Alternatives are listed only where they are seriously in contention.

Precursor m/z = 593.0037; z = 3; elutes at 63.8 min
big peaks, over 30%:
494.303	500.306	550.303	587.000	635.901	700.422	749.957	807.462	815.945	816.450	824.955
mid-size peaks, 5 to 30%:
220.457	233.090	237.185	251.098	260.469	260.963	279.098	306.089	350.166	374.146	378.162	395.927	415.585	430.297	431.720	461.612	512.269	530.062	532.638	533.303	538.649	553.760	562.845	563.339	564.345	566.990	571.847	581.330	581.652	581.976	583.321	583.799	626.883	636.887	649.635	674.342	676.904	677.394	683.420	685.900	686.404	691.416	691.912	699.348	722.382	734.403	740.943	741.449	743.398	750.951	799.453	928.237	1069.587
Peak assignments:
| m/z | ion |
|---|---|
| 430.297 | y4 |
| 571.847 | y10++ |
| 635.901 | y11++ +K |
| 700.422 | y12++ +E |
| 749.957 | y13++ +V |
| 807.462 | y14++ +D |
| 279.098 | b2 +YD |
| 378.162 | b3 +V |
| 553.760 | b9++ |
| 674.342 | b11++ +IK |
| 815.945 | b14++ +LGL |
| 562.845 | y10-H2O++ |
| 563.339 | y10-NH3++ |
| 626.883 | y11-H2O++ |
| 691.416 | y12-H2O++ |
| 691.912 | y12-NH3++ |
| 740.943 | y13-H2O++ |
| 741.449 | y13-NH3++ |
| 722.382 | b12-NH3++ |
| 251.098 | a2 |
| 350.166 | a3 |
| 587.000 | prec-H2O+++ |
| 816.450 | b14++ M+1 |
Peptide: YDVEKNNSRIKLGLK
Est. probability: 50%
Other candidates: YDVEKNNSRIKLGIK (50%)

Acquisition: The sample derives from Homo sapiens. Sample conditions: material: peripheral blood mononuclear cells; clinical group: acute myeloid leukemia; extract: HLA-bound peptides (immunoprecipitation). Protease: none. The technique used to fragment the peptides was CID.